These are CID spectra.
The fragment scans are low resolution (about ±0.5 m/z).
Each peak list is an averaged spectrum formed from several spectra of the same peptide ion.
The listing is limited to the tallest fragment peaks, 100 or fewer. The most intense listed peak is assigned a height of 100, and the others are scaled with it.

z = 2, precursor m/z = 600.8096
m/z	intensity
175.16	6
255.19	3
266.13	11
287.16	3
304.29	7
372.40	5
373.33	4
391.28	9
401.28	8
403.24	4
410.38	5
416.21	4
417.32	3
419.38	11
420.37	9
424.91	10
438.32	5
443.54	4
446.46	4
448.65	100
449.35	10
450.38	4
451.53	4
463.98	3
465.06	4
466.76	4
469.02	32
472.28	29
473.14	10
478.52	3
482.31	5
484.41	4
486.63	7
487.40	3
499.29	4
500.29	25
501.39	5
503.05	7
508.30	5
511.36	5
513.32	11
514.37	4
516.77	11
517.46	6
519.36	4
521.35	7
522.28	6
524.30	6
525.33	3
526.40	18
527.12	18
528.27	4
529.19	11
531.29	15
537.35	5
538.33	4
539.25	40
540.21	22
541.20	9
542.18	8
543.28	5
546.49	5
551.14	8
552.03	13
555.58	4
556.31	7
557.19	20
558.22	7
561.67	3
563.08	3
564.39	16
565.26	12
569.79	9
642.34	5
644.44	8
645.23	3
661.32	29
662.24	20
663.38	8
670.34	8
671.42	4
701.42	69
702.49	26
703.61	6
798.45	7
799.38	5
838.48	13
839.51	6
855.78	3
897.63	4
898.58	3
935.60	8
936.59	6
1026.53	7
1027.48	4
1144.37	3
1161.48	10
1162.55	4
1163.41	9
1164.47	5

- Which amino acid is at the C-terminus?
  It is arginine (R).

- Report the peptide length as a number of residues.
  11 residues in total.

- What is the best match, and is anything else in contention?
  Q(pyro)GPPHGIQVER (very strong, 99%)

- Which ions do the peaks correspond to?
  y1: 175.16
b3: 266.13
y2-NH3: 287.16
y2: 304.29
y3: 403.24
b9++: 449.35
a5: 472.28
b5-H2O: 482.31
b5: 500.29
b5 iso1: 501.39
y4-H2O: 513.32
y9++: 516.77
y4: 531.29
b6-H2O: 539.25
b6: 557.19
b6 iso1: 558.22
a7: 642.34
y5: 644.44
b7: 670.34
b7 iso1: 671.42
y6: 701.42
y6 iso1: 702.49
b8: 798.45
y7: 838.48
y7 iso1: 839.51
y8: 935.60
y8 iso1: 936.59
b10: 1026.53
b10 iso1: 1027.48

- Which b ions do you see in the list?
  b3, b5, b6, b7, b8, b9 and b10.

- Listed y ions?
  y1, y2, y3, y4, y5, y6, y7, y8 and y9.